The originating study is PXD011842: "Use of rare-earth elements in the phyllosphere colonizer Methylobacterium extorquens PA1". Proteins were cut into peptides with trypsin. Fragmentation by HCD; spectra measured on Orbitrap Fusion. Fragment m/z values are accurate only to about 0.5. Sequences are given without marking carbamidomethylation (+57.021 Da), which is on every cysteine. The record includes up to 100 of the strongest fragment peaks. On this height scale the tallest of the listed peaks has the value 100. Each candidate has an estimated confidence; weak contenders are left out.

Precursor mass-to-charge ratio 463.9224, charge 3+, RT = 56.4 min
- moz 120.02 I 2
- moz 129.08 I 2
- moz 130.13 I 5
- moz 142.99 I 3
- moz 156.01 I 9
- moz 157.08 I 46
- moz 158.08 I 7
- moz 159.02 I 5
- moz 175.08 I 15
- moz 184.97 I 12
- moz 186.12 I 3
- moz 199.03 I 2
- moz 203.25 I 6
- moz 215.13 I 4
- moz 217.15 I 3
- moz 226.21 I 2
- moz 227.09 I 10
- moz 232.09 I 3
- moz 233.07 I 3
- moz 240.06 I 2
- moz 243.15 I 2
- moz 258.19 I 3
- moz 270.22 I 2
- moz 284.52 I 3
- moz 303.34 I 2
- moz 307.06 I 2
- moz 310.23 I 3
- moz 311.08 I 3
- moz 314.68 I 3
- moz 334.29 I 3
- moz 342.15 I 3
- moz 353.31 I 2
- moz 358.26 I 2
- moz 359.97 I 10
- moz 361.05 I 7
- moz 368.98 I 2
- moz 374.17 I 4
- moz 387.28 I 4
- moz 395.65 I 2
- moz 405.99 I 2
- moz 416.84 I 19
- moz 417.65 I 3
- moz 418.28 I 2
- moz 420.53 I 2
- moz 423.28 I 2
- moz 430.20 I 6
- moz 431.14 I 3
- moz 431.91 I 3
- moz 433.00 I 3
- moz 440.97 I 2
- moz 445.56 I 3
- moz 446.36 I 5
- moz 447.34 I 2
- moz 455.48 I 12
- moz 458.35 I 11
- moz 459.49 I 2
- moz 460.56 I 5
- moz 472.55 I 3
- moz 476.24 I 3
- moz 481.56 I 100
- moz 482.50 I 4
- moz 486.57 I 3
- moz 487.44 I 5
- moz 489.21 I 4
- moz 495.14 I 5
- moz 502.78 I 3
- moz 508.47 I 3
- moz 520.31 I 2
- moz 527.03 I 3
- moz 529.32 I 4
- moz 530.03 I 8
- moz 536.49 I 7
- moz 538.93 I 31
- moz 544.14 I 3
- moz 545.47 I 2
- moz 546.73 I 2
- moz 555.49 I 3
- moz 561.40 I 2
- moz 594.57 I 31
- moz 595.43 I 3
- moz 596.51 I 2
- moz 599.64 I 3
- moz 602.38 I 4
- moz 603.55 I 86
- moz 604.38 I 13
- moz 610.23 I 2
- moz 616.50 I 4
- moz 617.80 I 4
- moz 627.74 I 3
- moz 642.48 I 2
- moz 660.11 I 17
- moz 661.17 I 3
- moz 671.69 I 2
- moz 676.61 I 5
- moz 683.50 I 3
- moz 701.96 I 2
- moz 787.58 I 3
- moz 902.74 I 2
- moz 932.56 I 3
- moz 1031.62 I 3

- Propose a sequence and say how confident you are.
  ALEDERFAALVR
Confidence in the match: very strong, 99%
Next best: none

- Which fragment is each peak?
  y1 = 175.08; y3 = 387.28; y4 = 458.35; y5 = 529.32; y7++ = 416.84; y8++ = 481.56; y9++ = 538.93; y9+++ = 359.97; y10++ = 603.55; y11++ = 660.11; b2 = 184.97; b8 = 932.56; y10-H2O++ = 594.57; a2 or y1-H2O = 157.08; F immonium = 120.02; y4 iso1 = 459.49

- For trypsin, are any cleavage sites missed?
  The enzyme failed to cut after R6, giving a count of 1.